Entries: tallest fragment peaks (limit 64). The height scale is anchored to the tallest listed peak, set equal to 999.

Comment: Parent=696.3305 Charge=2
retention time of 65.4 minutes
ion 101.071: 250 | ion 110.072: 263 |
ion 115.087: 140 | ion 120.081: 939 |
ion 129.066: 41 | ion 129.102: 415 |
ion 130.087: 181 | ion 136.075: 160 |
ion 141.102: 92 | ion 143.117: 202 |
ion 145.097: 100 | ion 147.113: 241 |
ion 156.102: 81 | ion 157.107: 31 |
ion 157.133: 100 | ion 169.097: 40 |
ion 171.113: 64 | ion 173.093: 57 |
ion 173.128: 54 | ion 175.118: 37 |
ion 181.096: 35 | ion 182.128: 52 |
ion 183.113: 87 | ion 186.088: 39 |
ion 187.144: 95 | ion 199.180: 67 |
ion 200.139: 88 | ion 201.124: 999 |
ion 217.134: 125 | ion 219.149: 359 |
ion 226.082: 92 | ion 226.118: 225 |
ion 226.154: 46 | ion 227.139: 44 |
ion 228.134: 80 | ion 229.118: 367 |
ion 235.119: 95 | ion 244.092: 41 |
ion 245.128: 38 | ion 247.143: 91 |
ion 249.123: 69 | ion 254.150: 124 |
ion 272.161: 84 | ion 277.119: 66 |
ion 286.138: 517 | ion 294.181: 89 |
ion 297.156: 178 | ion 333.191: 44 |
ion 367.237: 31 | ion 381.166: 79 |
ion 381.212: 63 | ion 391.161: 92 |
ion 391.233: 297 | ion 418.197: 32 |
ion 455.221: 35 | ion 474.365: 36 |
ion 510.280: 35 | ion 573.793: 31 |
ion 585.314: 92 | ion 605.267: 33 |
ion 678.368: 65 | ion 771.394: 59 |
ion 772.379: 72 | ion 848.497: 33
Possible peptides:
1. VFENMWGHPFK (0.98)
Molecular formula: C67H90N16O15S | Calculated mass: 1390.6492 Da | Cleavages seen: 6 of 10 | Precursor neutral mass: 1390.646 Da
Fragment annotation: 120.081: Imm-F, 129.102: y1-18, 219.149: a2, 391.233: y3, 110.072: Imm-H, 147.113: y1, 130.087: y1-17, 585.314: y5, 391.161: int(FEN), 247.143: b2, 294.181: y2, 381.166: int(WGH), 771.394: y6, 510.280: y4-18

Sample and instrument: The sample analysed here came from Priestia megaterium NBRC 15308 = ATCC 14581. The sample: strain: NBRC 15308 (ATCC 14581). Enzyme: trypsin. Which instrument? Q Exactive.